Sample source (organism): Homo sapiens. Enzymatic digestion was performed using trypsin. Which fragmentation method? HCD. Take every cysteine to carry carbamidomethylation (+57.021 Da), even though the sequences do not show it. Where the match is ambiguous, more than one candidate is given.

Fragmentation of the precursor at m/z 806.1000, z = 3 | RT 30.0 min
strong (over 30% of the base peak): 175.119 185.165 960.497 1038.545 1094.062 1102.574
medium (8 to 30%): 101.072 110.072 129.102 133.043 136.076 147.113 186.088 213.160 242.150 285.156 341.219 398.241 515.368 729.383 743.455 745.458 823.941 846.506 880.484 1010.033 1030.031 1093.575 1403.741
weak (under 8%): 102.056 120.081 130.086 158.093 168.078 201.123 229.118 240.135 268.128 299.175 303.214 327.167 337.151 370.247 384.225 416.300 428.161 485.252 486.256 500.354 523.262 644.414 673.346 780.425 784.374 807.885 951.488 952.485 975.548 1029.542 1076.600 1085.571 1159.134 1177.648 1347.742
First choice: VIQGVCLSRPETTETTEVIKR
P(correct): 99%
Also possible: none close
PTMs: only the fixed ones | Elemental formula: C102H178N30O35S | Theoretical neutral mass: 2415.2792 Da | Explained intensity: 77% | Bonds covered: 18 of 20 | Protein: Dynein axonemal heavy chain 7 (DNAH7, Q8WXX0) | Protein positions: 2186-2206 | Taxon: Homo sapiens | Measured neutral mass: 2415.278 Da | Residues the ladder does not order: V1-I2, P10-E11
Assignments: 175.119 [y1], 303.214 [y2], 416.300 [y3], 515.368 [y4], 644.414 [y5], 745.458 [y6], 846.506 [y7], 975.548 [y8], 1076.600 [y9], 1177.648 [y10], 1403.741 [y12], 780.425 [y13++], 823.941 [y14++], 880.484 [y15++], 960.497 [y16++], 1010.033 [y17++], 1038.545 [y18++], 1102.574 [y19++], 213.160 [b2], 341.219 [b3], 398.241 [b4], 158.093 [y1-NH3], 951.488 [y16-H2O++], 1029.542 [y18-H2O++], 1030.031 [y18-NH3++], 1094.062 [y19-NH3++], 185.165 [a2], 370.247 [a4], 186.088 [int(QG)], 201.123 [int(LS)], 229.118 [int(EV)], 242.150 [int(IQ)], 285.156 [int(QGV)], 299.175 [int(IQG)], 101.072 [imm(Q)], 102.056 [imm(E)], 133.043 [imm(C(cam))]